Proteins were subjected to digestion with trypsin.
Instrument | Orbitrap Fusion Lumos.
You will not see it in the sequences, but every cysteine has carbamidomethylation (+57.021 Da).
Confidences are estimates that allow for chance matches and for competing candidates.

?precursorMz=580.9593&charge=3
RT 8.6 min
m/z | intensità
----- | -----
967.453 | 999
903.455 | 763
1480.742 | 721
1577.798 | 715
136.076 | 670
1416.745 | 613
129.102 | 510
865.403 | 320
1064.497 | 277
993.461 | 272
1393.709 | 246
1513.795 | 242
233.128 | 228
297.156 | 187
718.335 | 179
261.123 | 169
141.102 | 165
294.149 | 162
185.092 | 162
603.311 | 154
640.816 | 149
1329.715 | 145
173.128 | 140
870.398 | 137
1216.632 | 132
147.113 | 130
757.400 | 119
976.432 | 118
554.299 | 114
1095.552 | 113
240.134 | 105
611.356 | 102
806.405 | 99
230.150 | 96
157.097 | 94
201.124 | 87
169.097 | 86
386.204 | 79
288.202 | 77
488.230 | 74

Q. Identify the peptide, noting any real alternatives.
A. {"YPSLGQKPGGSDFLM(ox)K": "confident"}

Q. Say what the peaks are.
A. 147.113 = y1, 294.149 = y2, 554.299 = y4, 870.398 = y8, 967.453 = y9, 1095.552 = y10, 640.816 = y12++, 1393.709 = y13, 1480.742 = y14, 1577.798 = y15, 261.123 = b2, 129.102 = y1-H2O, 230.150 = y2-CH4SO, 806.405 = y8-CH4SO, 903.455 = y9-CH4SO, 1216.632 = y12-CH4SO, 1329.715 = y13-CH4SO, 1416.745 = y14-CH4SO, 1513.795 = y15-CH4SO, 233.128 = a2, 157.097 = PS-CO internal, 173.128 = SL-CO internal, 185.092 = PS internal, 201.124 = SL internal, 386.204 = SLGQ internal, 136.076 = imm Y

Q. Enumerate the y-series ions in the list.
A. y1, y2, y4, y8, y9, y10, y12, y13, y14 and y15.

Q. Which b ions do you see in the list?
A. b2.

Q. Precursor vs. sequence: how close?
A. The expected m/z is 580.9590, making the error +0.5 ppm.

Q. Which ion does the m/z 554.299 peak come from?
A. The signal at m/z 554.299 corresponds to y4, namely the last 4 residues (FLMK), charge 1+.